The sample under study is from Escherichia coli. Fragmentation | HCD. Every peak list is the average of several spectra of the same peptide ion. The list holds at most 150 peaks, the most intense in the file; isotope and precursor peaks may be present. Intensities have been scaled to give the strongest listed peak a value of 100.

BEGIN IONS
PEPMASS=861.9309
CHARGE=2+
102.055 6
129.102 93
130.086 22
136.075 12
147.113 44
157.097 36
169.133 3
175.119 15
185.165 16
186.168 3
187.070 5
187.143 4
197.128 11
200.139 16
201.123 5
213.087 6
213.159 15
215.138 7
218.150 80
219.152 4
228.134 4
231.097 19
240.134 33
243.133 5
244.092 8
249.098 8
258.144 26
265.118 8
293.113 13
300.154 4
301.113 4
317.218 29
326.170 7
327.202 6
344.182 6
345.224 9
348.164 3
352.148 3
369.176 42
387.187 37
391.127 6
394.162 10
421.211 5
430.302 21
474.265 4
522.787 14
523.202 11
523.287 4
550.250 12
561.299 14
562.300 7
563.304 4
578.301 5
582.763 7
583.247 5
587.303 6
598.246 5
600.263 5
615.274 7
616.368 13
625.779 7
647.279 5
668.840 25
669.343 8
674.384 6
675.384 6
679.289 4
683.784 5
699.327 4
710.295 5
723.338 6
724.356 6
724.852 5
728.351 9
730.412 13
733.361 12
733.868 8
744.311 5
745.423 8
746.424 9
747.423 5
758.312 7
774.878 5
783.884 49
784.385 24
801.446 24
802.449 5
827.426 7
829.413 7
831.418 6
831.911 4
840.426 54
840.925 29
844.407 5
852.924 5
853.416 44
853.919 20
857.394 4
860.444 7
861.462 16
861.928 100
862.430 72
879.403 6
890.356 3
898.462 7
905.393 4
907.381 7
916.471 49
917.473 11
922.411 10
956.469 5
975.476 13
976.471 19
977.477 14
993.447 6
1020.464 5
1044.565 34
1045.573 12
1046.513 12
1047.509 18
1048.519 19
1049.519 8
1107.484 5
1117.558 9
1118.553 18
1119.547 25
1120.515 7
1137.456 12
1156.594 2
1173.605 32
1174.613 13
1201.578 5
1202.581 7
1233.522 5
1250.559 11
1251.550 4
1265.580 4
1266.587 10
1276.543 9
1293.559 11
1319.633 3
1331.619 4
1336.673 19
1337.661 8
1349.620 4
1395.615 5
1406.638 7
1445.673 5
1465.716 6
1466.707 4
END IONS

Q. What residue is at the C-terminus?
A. Lysine (K).

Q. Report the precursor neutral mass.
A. Taking the proton mass 1.00728 off the m/z and then multiplying by 2 gives 1721.847 Da.

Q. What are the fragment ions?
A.
  102.055 immonium E
  129.102 a1
  130.086 y1-NH3
  136.075 immonium Y
  147.113 y1
  157.097 b1
  185.165 int(LV-CO)
  186.168 int(LV-CO) isotope
  187.070 int(DA)
  200.139 y2-H2O
  201.123 y2-NH3
  213.087 int(TE-H2O)
  213.159 int(LV)
  215.138 int(EL-CO)
  218.150 y2
  219.152 y2 isotope
  231.097 int(TE)
  240.134 b2-H2O
  243.133 int(EL)
  258.144 b2
  265.118 int(EY-CO)
  293.113 int(EY)
  300.154 int(GEL)
  301.113 int(DAN)
  317.218 y3
  369.176 b3-H2O
  387.187 b3
  394.162 int(TEY)
  421.211 int(YEK)
  430.302 y4
  522.787 y10++
  523.202 int(TEYE)
  523.287 y10++ isotope
  550.250 b4
  578.301 y11-H2O++
  582.763 b10++
  587.303 y11++
  616.368 y6
  647.279 b11++
  668.840 y12++
  669.343 y12++ isotope
  679.289 b5
  724.356 y13-H2O++
  724.852 y13-H2O++ isotope
  730.412 y7
  733.361 y13++
  733.868 y13++ isotope
  774.878 y14-H2O++
  783.884 y14++
  784.385 y14++ isotope
  801.446 y8
  802.449 y8 isotope
  852.924 p-H2O++
  853.416 p-NH3++
  853.919 p-NH3++ isotope
  861.928 p++
  862.430 p++ isotope
  898.462 y9-H2O
  905.393 b7-NH3
  916.471 y9
  917.473 y9 isotope
  922.411 b7
  993.447 b8
  1044.565 y10
  1045.573 y10 isotope
  1107.484 b9
  1173.605 y11
  1174.613 y11 isotope
  1293.559 b11
  1336.673 y12
  1337.661 y12 isotope
  1406.638 b12
  1465.716 y13
  1466.707 y13 isotope

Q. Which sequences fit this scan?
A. (+43.01)-ITEYEKDANGELVAK
Estimated probability: 99%

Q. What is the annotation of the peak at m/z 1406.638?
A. The identity of the m/z 1406.638 peak is b12: the first 12 residues (ITEYEKDANGEL), charge 1+.

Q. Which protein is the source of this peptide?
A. DNA-directed RNA polymerase subunit beta' (rpoC, P0A8T7), residues 552 to 566.

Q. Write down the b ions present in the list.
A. b1, b2, b3, b4, b5, b7, b8, b9, b10, b11 and b12.